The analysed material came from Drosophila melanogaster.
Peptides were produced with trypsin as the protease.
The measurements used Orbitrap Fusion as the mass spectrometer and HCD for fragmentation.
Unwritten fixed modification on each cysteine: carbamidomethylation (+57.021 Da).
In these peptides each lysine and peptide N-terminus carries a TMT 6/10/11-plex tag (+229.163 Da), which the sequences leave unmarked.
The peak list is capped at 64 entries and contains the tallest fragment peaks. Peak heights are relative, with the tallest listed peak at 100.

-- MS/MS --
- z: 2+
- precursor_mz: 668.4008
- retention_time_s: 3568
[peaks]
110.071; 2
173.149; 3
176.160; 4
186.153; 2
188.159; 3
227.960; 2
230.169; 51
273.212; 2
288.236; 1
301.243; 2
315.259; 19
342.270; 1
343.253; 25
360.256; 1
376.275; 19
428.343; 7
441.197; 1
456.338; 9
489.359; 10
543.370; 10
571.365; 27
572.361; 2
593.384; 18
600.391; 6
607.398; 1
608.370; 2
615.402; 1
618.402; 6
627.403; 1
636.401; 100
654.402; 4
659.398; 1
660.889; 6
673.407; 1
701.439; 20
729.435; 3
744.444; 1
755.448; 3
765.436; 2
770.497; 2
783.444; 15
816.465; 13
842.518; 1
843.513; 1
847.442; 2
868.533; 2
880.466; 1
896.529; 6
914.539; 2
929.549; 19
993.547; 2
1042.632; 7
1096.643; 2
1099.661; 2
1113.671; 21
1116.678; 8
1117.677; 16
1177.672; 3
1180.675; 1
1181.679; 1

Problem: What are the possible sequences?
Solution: IIDM(ox)EIK
Estimated probability: 99%

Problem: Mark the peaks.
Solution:
* 230.169 = intact tag
* 315.259 = a1
* 343.253 = b1
* 376.275 = y1
* 428.343 = a2
* 456.338 = b2
* 489.359 = y2
* 543.370 = a3
* 571.365 = b3
* 600.391 = y3-H2O
* 618.402 = y3
* 636.401 = prec-CH4SO^2
* 654.402 = b4-CH4SO
* 659.398 = prec-H2O^2
* 701.439 = y4-CH4SO
* 765.436 = y4
* 783.444 = b5-CH4SO
* 816.465 = y5-CH4SO
* 847.442 = b5
* 880.466 = y5
* 896.529 = b6-CH4SO
* 929.549 = y6-CH4SO
* 993.547 = y6

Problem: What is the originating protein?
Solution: Rac GTPase-activating protein 1 (tum, Q9N9Z9), residues 76 to 82.